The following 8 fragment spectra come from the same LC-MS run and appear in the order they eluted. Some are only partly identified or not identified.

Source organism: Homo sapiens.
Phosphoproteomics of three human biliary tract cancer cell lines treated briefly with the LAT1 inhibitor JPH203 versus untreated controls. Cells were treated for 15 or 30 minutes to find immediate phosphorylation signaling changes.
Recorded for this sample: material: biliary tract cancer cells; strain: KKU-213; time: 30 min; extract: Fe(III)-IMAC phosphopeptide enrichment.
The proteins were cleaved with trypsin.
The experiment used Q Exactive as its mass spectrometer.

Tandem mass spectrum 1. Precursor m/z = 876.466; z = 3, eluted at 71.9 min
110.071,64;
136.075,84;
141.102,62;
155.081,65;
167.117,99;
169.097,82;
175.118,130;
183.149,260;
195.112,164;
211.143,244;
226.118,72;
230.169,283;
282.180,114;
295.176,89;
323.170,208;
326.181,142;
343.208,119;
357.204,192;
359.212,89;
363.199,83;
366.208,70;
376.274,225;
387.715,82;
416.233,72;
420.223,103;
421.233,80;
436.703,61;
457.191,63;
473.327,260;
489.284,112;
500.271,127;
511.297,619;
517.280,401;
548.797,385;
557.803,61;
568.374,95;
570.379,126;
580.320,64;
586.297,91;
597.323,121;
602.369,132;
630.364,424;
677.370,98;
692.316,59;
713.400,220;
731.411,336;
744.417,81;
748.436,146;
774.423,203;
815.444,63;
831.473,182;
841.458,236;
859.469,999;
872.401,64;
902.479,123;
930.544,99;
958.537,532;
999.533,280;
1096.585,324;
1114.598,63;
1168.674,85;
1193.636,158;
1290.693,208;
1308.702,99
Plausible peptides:
* (tmt)-EGTLTQVPLAPPPPGAPPS(ph)PAPAR (99%)
Peaks accounted for:
110.071,64 (unassigned);
136.075,84 (unassigned);
141.102,62 (int AP-CO);
155.081,65 (int PG);
167.117,99 (int PP-CO);
169.097,82 (int AP);
175.118,130 (y1);
183.149,260 (int PL-CO);
195.112,164 (int PP);
211.143,244 (int PL);
226.118,72 (int PGA);
230.169,283 (cleaved tag);
282.180,114 (int PLA);
295.176,89 (unassigned);
323.170,208 (int PPGA);
326.181,142 (y3-NH3);
343.208,119 (y3);
357.204,192 (unassigned);
359.212,89 (b1);
363.199,83 (int APPP);
366.208,70 (unassigned);
376.274,225 (unassigned);
387.715,82 (y8-H3PO4(2+));
416.233,72 (b2);
420.223,103 (int PPPGA);
421.233,80 (unassigned);
436.703,61 (y8(2+));
457.191,63 (unassigned);
473.327,260 (unassigned);
489.284,112 (a3);
500.271,127 (y11-H3PO4(2+));
511.297,619 (y5);
517.280,401 (b3);
548.797,385 (y12-H3PO4(2+));
557.803,61 (unassigned);
568.374,95 (unassigned);
570.379,126 (unassigned);
580.320,64 (y6-H3PO4);
586.297,91 (unassigned);
597.323,121 (y13-H3PO4(2+));
602.369,132 (a4);
630.364,424 (b4);
677.370,98 (y7-H3PO4);
692.316,59 (unassigned);
713.400,220 (b5-H2O);
731.411,336 (b5);
744.417,81 (unassigned);
748.436,146 (unassigned);
774.423,203 (y8-H3PO4);
815.444,63 (unassigned);
831.473,182 (a6);
841.458,236 (b6-H2O);
859.469,999 (b6);
872.401,64 (y8);
902.479,123 (y10-H3PO4);
930.544,99 (a7);
958.537,532 (b7);
999.533,280 (unassigned);
1096.585,324 (y12-H3PO4);
1114.598,63 (unassigned);
1168.674,85 (b9);
1193.636,158 (y13-H3PO4);
1290.693,208 (y14-H3PO4);
1308.702,99 (unassigned)

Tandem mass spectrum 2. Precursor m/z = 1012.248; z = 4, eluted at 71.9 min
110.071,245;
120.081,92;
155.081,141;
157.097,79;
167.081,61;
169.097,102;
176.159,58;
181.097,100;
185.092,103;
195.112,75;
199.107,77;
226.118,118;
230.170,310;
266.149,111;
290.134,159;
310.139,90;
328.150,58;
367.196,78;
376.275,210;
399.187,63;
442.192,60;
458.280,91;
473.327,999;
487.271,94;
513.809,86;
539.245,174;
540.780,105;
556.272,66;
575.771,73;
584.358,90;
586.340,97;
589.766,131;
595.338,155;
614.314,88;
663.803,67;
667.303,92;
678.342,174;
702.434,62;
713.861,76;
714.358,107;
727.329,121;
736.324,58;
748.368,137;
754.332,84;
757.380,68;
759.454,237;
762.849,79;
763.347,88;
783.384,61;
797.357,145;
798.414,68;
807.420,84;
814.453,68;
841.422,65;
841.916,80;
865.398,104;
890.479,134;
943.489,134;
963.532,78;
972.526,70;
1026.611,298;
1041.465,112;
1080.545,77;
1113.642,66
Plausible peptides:
* (tmt)-TSS(ph)VVEEHFQASVSPTEAAPPATGDQSPGLGTQPK(tmt) (40%)
* (tmt)-TS(ph)SVVEEHFQASVSPTEAAPPATGDQSPGLGTQPK(tmt) (35%)
* (tmt)-T(ph)SSVVEEHFQASVSPTEAAPPATGDQSPGLGTQPK(tmt) (25%)
The peaks do not settle the modification site.
Peaks accounted for (best match):
110.071,245 (imm(H));
120.081,92 (imm(F));
155.081,141 (int PG);
157.097,79 (int SP-CO);
167.081,61 (int SP-H2O);
169.097,102 (int AP);
176.159,58 (unassigned);
181.097,100 (int PT-H2O);
185.092,103 (int SP);
195.112,75 (int PP);
199.107,77 (int PT);
226.118,118 (int QP);
230.170,310 (cleaved tag);
266.149,111 (int APP);
290.134,159 (unassigned);
310.139,90 (int PTE-H2O);
328.150,58 (int PTE);
367.196,78 (int PPAT);
376.275,210 (y1);
399.187,63 (int PTEA);
442.192,60 (int PATGD);
458.280,91 (unassigned);
473.327,999 (y2);
487.271,94 (b3-H3PO4);
513.809,86 (y8(2+));
539.245,174 (int PPATGD);
540.780,105 (b8-H3PO4(2+));
556.272,66 (unassigned);
575.771,73 (unassigned);
584.358,90 (y3-NH3);
586.340,97 (b4-H3PO4);
589.766,131 (b8(2+));
595.338,155 (unassigned);
614.314,88 (b9-H3PO4(2+));
663.803,67 (unassigned);
667.303,92 (unassigned);
678.342,174 (b10-H3PO4(2+));
702.434,62 (y4);
713.861,76 (b11-H3PO4(2+));
714.358,107 (b11-H3PO4(2+) 13C);
727.329,121 (b10(2+));
736.324,58 (unassigned);
748.368,137 (unassigned);
754.332,84 (b11-NH3(2+));
757.380,68 (b12-H3PO4(2+));
759.454,237 (y5);
762.849,79 (b11(2+));
763.347,88 (b11(2+) 13C);
783.384,61 (b5);
797.357,145 (b12-H2O(2+));
798.414,68 (unassigned);
807.420,84 (unassigned);
814.453,68 (b6-H3PO4);
841.422,65 (unassigned);
841.916,80 (unassigned);
865.398,104 (unassigned);
890.479,134 (y16(2+));
943.489,134 (b7-H3PO4);
963.532,78 (unassigned);
972.526,70 (unassigned);
1026.611,298 (y8);
1041.465,112 (b7);
1080.545,77 (b8-H3PO4);
1113.642,66 (y9)

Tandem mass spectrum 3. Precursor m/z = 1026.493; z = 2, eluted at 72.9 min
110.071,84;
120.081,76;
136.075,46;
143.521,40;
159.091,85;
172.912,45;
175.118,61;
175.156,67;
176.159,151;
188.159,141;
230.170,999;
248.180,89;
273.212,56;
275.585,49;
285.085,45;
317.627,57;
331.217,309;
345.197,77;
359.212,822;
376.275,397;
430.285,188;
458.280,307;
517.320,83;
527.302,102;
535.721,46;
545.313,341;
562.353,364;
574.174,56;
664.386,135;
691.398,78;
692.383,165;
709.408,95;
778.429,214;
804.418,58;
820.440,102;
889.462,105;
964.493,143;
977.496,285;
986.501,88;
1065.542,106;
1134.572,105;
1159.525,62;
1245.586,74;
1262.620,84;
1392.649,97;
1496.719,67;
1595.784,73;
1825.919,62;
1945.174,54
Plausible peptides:
* (tmt)-EVSFQS(ph)TGESEWK(tmt) (98%)
Peaks accounted for:
110.071,84 (unassigned);
120.081,76 (imm(F));
136.075,46 (unassigned);
143.521,40 (unassigned);
159.091,85 (imm(W));
172.912,45 (unassigned);
175.118,61 (unassigned);
175.156,67 (unassigned);
176.159,151 (unassigned);
188.159,141 (unassigned);
230.170,999 (cleaved tag);
248.180,89 (unassigned);
273.212,56 (unassigned);
275.585,49 (unassigned);
285.085,45 (unassigned);
317.627,57 (unassigned);
331.217,309 (a1);
345.197,77 (unassigned);
359.212,822 (b1);
376.275,397 (y1);
430.285,188 (a2);
458.280,307 (b2);
517.320,83 (a3);
527.302,102 (b3-H2O);
535.721,46 (unassigned);
545.313,341 (b3);
562.353,364 (y2);
574.174,56 (unassigned);
664.386,135 (a4);
691.398,78 (y3);
692.383,165 (b4);
709.408,95 (unassigned);
778.429,214 (y4);
804.418,58 (unassigned);
820.440,102 (b5);
889.462,105 (b6-H3PO4);
964.493,143 (y6);
977.496,285 (p-H3PO4(2+));
986.501,88 (unassigned);
1065.542,106 (y7);
1134.572,105 (y8-H3PO4);
1159.525,62 (unassigned);
1245.586,74 (unassigned);
1262.620,84 (y9-H3PO4);
1392.649,97 (b11-H3PO4);
1496.719,67 (y11-H3PO4);
1595.784,73 (y12-H3PO4);
1825.919,62 (unassigned);
1945.174,54 (unassigned)

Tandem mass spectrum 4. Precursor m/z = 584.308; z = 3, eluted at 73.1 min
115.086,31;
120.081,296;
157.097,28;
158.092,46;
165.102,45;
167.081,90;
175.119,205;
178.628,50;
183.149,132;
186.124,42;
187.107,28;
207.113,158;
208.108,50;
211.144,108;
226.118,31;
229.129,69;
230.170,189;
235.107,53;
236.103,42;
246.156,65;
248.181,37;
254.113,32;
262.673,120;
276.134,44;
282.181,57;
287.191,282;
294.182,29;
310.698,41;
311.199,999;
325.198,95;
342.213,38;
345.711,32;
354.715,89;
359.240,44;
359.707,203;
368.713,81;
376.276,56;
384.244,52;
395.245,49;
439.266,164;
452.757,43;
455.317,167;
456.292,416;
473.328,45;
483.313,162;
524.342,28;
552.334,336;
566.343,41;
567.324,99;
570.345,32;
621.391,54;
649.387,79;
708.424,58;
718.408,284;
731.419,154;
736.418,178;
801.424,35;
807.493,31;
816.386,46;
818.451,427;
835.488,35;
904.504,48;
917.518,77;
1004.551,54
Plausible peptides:
* (tmt)-GPVS(ph)PSVSFQPLAR (99%)
Peaks accounted for:
115.086,31 (unassigned);
120.081,296 (imm(F));
157.097,28 (unassigned);
158.092,46 (y1-NH3);
165.102,45 (unassigned);
167.081,90 (unassigned);
175.119,205 (y1);
178.628,50 (unassigned);
183.149,132 (int PL-CO);
186.124,42 (unassigned);
187.107,28 (int SV);
207.113,158 (int SF-CO);
208.108,50 (unassigned);
211.144,108 (int PL);
226.118,31 (int QP);
229.129,69 (y2-NH3);
230.170,189 (cleaved tag);
235.107,53 (int SF);
236.103,42 (unassigned);
246.156,65 (y2);
248.181,37 (unassigned);
254.113,32 (unassigned);
262.673,120 (unassigned);
276.134,44 (int FQ);
282.181,57 (int PLA);
287.191,282 (b1);
294.182,29 (unassigned);
310.698,41 (unassigned);
311.199,999 (unassigned);
325.198,95 (unassigned);
342.213,38 (y3-NH3);
345.711,32 (unassigned);
354.715,89 (unassigned);
359.240,44 (y3);
359.707,203 (unassigned);
368.713,81 (unassigned);
376.276,56 (unassigned);
384.244,52 (b2);
395.245,49 (unassigned);
439.266,164 (y4-NH3);
452.757,43 (unassigned);
455.317,167 (a3);
456.292,416 (y4);
473.328,45 (unassigned);
483.313,162 (b3);
524.342,28 (unassigned);
552.334,336 (b4-H3PO4);
566.343,41 (unassigned);
567.324,99 (y5-NH3);
570.345,32 (unassigned);
621.391,54 (unassigned);
649.387,79 (b5-H3PO4);
708.424,58 (unassigned);
718.408,284 (unassigned);
731.419,154 (y6);
736.418,178 (b6-H3PO4);
801.424,35 (y7-NH3);
807.493,31 (unassigned);
816.386,46 (b6-H2O);
818.451,427 (y7);
835.488,35 (b7-H3PO4);
904.504,48 (unassigned);
917.518,77 (y8);
1004.551,54 (y9)

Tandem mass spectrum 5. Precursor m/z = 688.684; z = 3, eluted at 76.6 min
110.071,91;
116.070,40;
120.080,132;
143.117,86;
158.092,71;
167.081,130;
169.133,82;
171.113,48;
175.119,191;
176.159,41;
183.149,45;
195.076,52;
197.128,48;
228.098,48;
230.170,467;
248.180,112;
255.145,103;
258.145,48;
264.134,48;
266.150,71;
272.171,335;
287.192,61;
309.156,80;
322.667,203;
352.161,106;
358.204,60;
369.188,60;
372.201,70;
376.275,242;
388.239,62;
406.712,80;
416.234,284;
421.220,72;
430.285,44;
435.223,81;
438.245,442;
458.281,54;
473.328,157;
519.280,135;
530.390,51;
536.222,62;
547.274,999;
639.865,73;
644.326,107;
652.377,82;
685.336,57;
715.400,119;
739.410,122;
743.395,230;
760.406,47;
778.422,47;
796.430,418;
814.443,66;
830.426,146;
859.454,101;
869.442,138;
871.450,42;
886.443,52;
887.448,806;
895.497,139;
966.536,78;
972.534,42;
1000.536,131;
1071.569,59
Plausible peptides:
* (tmt)-GEMPVSGLAVGSTLPS(ph)PR (99%)
Peaks accounted for:
110.071,91 (unassigned);
116.070,40 (unassigned);
120.080,132 (unassigned);
143.117,86 (int GL-CO);
158.092,71 (y1-NH3);
167.081,130 (unassigned);
169.133,82 (int PV-CO);
171.113,48 (int GL);
175.119,191 (y1);
176.159,41 (unassigned);
183.149,45 (unassigned);
195.076,52 (unassigned);
197.128,48 (int PV);
228.098,48 (unassigned);
230.170,467 (cleaved tag);
248.180,112 (unassigned);
255.145,103 (y2-NH3);
258.145,48 (int SGL);
264.134,48 (unassigned);
266.150,71 (unassigned);
272.171,335 (y2);
287.192,61 (b1);
309.156,80 (unassigned);
322.667,203 (unassigned);
352.161,106 (unassigned);
358.204,60 (unassigned);
369.188,60 (unassigned);
372.201,70 (unassigned);
376.275,242 (unassigned);
388.239,62 (a2);
406.712,80 (unassigned);
416.234,284 (b2);
421.220,72 (unassigned);
430.285,44 (unassigned);
435.223,81 (unassigned);
438.245,442 (y4-H3PO4);
458.281,54 (unassigned);
473.328,157 (unassigned);
519.280,135 (a3);
530.390,51 (unassigned);
536.222,62 (y4);
547.274,999 (b3);
639.865,73 (unassigned);
644.326,107 (b4);
652.377,82 (y6-H3PO4);
685.336,57 (unassigned);
715.400,119 (a5);
739.410,122 (y7-H3PO4);
743.395,230 (b5);
760.406,47 (unassigned);
778.422,47 (unassigned);
796.430,418 (y8-H3PO4);
814.443,66 (unassigned);
830.426,146 (b6);
859.454,101 (a7);
869.442,138 (b7-H2O);
871.450,42 (unassigned);
886.443,52 (unassigned);
887.448,806 (b7);
895.497,139 (y9-H3PO4);
966.536,78 (y10-H3PO4);
972.534,42 (a8);
1000.536,131 (b8);
1071.569,59 (b9)

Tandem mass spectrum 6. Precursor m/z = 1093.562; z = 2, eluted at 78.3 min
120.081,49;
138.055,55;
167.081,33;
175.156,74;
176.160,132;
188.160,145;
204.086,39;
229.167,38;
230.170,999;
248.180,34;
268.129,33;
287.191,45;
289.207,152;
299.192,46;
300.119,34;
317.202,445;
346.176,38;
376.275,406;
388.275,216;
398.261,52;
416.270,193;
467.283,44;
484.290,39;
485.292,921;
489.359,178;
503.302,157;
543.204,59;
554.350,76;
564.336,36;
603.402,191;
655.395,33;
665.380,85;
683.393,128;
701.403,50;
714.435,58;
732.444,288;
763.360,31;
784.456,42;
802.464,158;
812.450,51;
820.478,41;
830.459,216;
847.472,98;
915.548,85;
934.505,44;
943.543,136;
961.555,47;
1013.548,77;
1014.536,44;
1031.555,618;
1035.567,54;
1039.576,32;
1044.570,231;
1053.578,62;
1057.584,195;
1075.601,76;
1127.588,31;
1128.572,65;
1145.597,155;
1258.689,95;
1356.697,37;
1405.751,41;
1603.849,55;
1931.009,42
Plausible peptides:
* (tmt)-SVS(ph)PTFLNPSDENLK(tmt) (90%)
* (tmt)-SVSPT(ph)FLNPSDENLK(tmt) (10%)
The peaks do not settle the modification site.
Peaks accounted for (best match):
120.081,49 (imm(F));
138.055,55 (unassigned);
167.081,33 (unassigned);
175.156,74 (unassigned);
176.160,132 (unassigned);
188.160,145 (unassigned);
204.086,39 (unassigned);
229.167,38 (unassigned);
230.170,999 (cleaved tag);
248.180,34 (unassigned);
268.129,33 (unassigned);
287.191,45 (unassigned);
289.207,152 (a1);
299.192,46 (unassigned);
300.119,34 (int PSD);
317.202,445 (b1);
346.176,38 (int PTF);
376.275,406 (y1);
388.275,216 (a2);
398.261,52 (b2-H2O);
416.270,193 (b2);
467.283,44 (unassigned);
484.290,39 (unassigned);
485.292,921 (b3-H3PO4);
489.359,178 (y2);
503.302,157 (unassigned);
543.204,59 (int PSDEN);
554.350,76 (unassigned);
564.336,36 (unassigned);
603.402,191 (y3);
655.395,33 (unassigned);
665.380,85 (unassigned);
683.393,128 (b5-H3PO4);
701.403,50 (unassigned);
714.435,58 (y4-H2O);
732.444,288 (y4);
763.360,31 (b5-H2O);
784.456,42 (unassigned);
802.464,158 (unassigned);
812.450,51 (unassigned);
820.478,41 (unassigned);
830.459,216 (b6-H3PO4);
847.472,98 (y5);
915.548,85 (unassigned);
934.505,44 (y6);
943.543,136 (b7-H3PO4);
961.555,47 (unassigned);
1013.548,77 (y7-H2O);
1014.536,44 (y7-NH3);
1031.555,618 (y7);
1035.567,54 (unassigned);
1039.576,32 (unassigned);
1044.570,231 (p-H3PO4(2+));
1053.578,62 (unassigned);
1057.584,195 (b8-H3PO4);
1075.601,76 (unassigned);
1127.588,31 (y8-H2O);
1128.572,65 (y8-NH3);
1145.597,155 (y8);
1258.689,95 (y9);
1356.697,37 (b11-H3PO4);
1405.751,41 (y10);
1603.849,55 (y12);
1931.009,42 (unassigned)

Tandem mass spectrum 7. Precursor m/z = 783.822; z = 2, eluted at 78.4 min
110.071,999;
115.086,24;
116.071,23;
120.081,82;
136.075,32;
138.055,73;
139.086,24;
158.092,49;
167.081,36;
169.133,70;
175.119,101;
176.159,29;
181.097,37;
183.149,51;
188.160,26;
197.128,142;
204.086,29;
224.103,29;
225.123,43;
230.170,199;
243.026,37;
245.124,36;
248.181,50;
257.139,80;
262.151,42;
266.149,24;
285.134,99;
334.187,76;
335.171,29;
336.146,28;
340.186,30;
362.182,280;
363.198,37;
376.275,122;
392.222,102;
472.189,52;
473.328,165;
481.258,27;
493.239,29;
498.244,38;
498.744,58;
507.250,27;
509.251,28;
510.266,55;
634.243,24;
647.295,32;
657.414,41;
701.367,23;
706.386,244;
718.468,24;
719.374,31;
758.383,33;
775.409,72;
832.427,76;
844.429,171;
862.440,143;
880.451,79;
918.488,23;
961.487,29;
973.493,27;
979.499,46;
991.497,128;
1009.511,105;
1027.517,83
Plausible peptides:
* (ac)-S(ph)IHFSS(ph)PVFTSR (95%)
Peaks accounted for:
110.071,999 (imm(H));
115.086,24 (unassigned);
116.071,23 (unassigned);
120.081,82 (imm(F));
136.075,32 (unassigned);
138.055,73 (unassigned);
139.086,24 (unassigned);
158.092,49 (y1-NH3);
167.081,36 (unassigned);
169.133,70 (int PV-CO);
175.119,101 (y1);
176.159,29 (unassigned);
181.097,37 (unassigned);
183.149,51 (unassigned);
188.160,26 (unassigned);
197.128,142 (int PV);
204.086,29 (unassigned);
224.103,29 (unassigned);
225.123,43 (b2-H3PO4);
230.170,199 (unassigned);
243.026,37 (unassigned);
245.124,36 (y2-NH3);
248.181,50 (unassigned);
257.139,80 (int HF-CO);
262.151,42 (y2);
266.149,24 (unassigned);
285.134,99 (int HF);
334.187,76 (unassigned);
335.171,29 (unassigned);
336.146,28 (unassigned);
340.186,30 (unassigned);
362.182,280 (b3-H3PO4);
363.198,37 (y3);
376.275,122 (unassigned);
392.222,102 (unassigned);
472.189,52 (unassigned);
473.328,165 (unassigned);
481.258,27 (unassigned);
493.239,29 (y4-NH3);
498.244,38 (unassigned);
498.744,58 (unassigned);
507.250,27 (unassigned);
509.251,28 (b4-H3PO4);
510.266,55 (y4);
634.243,24 (unassigned);
647.295,32 (unassigned);
657.414,41 (unassigned);
701.367,23 (unassigned);
706.386,244 (y6);
718.468,24 (unassigned);
719.374,31 (unassigned);
758.383,33 (unassigned);
775.409,72 (y7-H3PO4);
832.427,76 (unassigned);
844.429,171 (unassigned);
862.440,143 (y8-H3PO4);
880.451,79 (unassigned);
918.488,23 (unassigned);
961.487,29 (unassigned);
973.493,27 (unassigned);
979.499,46 (unassigned);
991.497,128 (unassigned);
1009.511,105 (y9-H3PO4);
1027.517,83 (unassigned)

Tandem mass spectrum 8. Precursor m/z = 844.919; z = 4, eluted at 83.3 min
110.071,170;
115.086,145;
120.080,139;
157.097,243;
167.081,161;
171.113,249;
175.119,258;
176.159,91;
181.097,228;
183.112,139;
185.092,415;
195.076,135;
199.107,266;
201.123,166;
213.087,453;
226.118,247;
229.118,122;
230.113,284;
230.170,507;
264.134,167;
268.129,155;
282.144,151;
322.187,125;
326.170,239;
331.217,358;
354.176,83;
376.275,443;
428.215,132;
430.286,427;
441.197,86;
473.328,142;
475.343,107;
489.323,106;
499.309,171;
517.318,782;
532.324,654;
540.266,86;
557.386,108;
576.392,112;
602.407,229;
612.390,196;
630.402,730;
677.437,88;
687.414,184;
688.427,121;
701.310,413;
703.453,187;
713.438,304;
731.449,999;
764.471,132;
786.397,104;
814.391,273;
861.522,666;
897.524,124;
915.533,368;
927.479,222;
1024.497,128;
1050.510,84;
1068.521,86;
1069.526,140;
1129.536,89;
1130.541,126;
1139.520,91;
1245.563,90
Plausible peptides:
* (tmt)-TVSLTPSPTTQVETPDLVDHDNTS(ph)PLFR (55%)
* (tmt)-TVSLTPSPTTQVETPDLVDHDNT(ph)SPLFR (15%)
* (tmt)-TVSLTPSPTTQVET(ph)PDLVDHDNTSPLFR (10%)
* none of these (20%)
The peaks do not settle the modification site.
Peaks accounted for (best match):
110.071,170 (imm(H));
115.086,145 (unassigned);
120.080,139 (imm(F));
157.097,243 (unassigned);
167.081,161 (unassigned);
171.113,249 (unassigned);
175.119,258 (y1);
176.159,91 (unassigned);
181.097,228 (unassigned);
183.112,139 (unassigned);
185.092,415 (unassigned);
195.076,135 (unassigned);
199.107,266 (unassigned);
201.123,166 (unassigned);
213.087,453 (unassigned);
226.118,247 (unassigned);
229.118,122 (unassigned);
230.113,284 (unassigned);
230.170,507 (cleaved tag);
264.134,167 (int PSP-H2O);
268.129,155 (unassigned);
282.144,151 (int PSP);
322.187,125 (y2);
326.170,239 (int PDL);
331.217,358 (b1);
354.176,83 (unassigned);
376.275,443 (unassigned);
428.215,132 (int PTTQ);
430.286,427 (b2);
441.197,86 (unassigned);
473.328,142 (unassigned);
475.343,107 (unassigned);
489.323,106 (a3);
499.309,171 (b3-H2O);
517.318,782 (b3);
532.324,654 (y4);
540.266,86 (int PDLVD);
557.386,108 (unassigned);
576.392,112 (unassigned);
602.407,229 (a4);
612.390,196 (b4-H2O);
630.402,730 (b4);
677.437,88 (unassigned);
687.414,184 (unassigned);
688.427,121 (unassigned);
701.310,413 (unassigned);
703.453,187 (a5);
713.438,304 (b5-H2O);
731.449,999 (b5);
764.471,132 (unassigned);
786.397,104 (unassigned);
814.391,273 (unassigned);
861.522,666 (unassigned);
897.524,124 (b7-H2O);
915.533,368 (b7);
927.479,222 (unassigned);
1024.497,128 (unassigned);
1050.510,84 (unassigned);
1068.521,86 (y9-H3PO4);
1069.526,140 (unassigned);
1129.536,89 (unassigned);
1130.541,126 (unassigned);
1139.520,91 (unassigned);
1245.563,90 (unassigned)